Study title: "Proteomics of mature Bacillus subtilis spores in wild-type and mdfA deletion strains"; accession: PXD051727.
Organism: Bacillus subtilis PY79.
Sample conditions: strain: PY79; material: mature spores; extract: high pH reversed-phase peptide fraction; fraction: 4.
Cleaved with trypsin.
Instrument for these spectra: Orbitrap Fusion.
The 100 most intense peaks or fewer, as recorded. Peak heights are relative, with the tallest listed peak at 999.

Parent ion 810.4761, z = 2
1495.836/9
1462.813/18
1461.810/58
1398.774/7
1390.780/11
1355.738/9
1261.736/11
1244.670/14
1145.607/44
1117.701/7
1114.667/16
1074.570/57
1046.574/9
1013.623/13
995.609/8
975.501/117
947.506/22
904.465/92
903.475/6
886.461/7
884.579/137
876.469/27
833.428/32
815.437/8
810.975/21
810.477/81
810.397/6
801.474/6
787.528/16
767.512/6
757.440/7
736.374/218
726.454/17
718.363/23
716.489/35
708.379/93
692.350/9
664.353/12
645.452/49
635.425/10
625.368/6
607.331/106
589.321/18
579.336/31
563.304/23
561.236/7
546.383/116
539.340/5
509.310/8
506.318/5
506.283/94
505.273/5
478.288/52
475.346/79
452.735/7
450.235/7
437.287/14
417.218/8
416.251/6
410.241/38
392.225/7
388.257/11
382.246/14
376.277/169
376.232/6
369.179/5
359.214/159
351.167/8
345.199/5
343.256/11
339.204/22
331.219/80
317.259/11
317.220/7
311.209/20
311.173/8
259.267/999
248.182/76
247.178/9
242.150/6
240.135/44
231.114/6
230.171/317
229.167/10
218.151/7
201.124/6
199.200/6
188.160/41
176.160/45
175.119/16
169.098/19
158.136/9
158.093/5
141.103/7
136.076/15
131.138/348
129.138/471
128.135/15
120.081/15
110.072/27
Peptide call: [TMT6plex]-EFTEPAAVAVK[TMT6plex]
Confidence: 0.99
Precursor mass error: +2.5 ppm; Intensity explained: 67%; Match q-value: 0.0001; Protein: Bifunctional purine biosynthesis protein PurH (purH, P12048); Position in protein: 264-274; Taxon: Bacillus subtilis
Fragment matches: 376.277: y1; 475.346: y2; 546.383: y3; 645.452: y4; 716.489: y5; 787.528: y6; 884.579: y7; 1013.623: y8; 1114.667: y9; 1261.736: y10; 359.214: b1; 506.283: b2; 607.331: b3; 736.374: b4; 833.428: b5; 904.465: b6; 975.501: b7; 1074.570: b8; 1145.607: b9; 1244.670: b10; 995.609: y8-18; 589.321: b3-18; 718.363: b4-18; 886.461: b6-18; 331.219: a1; 478.288: a2; 579.336: a3; 708.379: a4; 876.469: a6; 947.506: a7; 1046.574: a8; 801.474: p-18^2; 810.477: p^2; 141.103: int PA-28; 169.098: int PA; 240.135: int PAA; 242.150: int AAV; 339.204: int PAAV; 369.179: int EPAA; 410.241: int PAAVA; 509.310: int PAAVAV; 120.081: immonium F; 230.171: intact tag; 128.135: reporter ion; 129.138: reporter ion; 131.138: reporter ion; 810.975: p^2 13C